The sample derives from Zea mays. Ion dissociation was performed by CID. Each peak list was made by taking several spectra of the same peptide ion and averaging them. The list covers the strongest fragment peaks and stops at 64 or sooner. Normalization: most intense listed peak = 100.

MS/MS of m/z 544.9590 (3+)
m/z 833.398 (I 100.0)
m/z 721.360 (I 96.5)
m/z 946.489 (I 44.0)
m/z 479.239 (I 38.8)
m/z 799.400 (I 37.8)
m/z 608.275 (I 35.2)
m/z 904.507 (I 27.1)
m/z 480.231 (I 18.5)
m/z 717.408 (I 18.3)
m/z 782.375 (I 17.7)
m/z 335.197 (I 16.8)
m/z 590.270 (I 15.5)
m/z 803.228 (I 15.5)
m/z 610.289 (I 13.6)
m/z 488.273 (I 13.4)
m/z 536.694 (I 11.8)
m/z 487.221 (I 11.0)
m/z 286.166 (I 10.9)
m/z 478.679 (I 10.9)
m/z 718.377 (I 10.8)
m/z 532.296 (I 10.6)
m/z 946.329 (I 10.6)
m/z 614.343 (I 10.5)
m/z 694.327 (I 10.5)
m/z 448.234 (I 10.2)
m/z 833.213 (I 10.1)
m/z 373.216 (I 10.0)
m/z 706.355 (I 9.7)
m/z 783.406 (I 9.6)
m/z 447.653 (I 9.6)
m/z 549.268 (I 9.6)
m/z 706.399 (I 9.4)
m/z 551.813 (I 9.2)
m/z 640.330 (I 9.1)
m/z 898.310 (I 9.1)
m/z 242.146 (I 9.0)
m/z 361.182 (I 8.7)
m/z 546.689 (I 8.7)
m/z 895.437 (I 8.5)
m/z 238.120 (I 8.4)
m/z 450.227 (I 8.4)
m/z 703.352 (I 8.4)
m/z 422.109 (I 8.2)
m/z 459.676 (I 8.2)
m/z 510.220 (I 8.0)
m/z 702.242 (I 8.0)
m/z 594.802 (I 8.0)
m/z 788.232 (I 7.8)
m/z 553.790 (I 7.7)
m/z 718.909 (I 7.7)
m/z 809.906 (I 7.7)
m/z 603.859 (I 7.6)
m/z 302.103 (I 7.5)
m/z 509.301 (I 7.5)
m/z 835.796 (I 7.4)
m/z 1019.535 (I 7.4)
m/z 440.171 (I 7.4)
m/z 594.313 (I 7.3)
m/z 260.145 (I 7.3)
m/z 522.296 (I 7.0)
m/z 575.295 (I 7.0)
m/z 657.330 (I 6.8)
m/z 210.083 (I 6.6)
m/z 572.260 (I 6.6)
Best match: LALQGMNALLEGSTSK
Posterior probability: 90%
Other possibilities: none close
Modifications: none | Chemical formula: C69H121N19O24S | Monoisotopic mass: 1631.8553 Da | Cleavages seen: 6 of 15 | Protein match: Acetolactate synthase 1, chloroplastic (ALS1, Q41768) | Protein's organism: Zea mays | Order not shown by the fragments: L1-M6, N7-A8, G12-S13, T14-K16
Marked peaks:
y(3)	335.197
y(7)(2+)	361.182
y(5)	479.239
y(6)-18	590.270
y(6)	608.275
b(6)	614.343
y(7)-18	703.352
y(7)	721.360
b(8)-17	782.375
b(8)	799.400
b(9)-17	895.437
y(10)	1019.535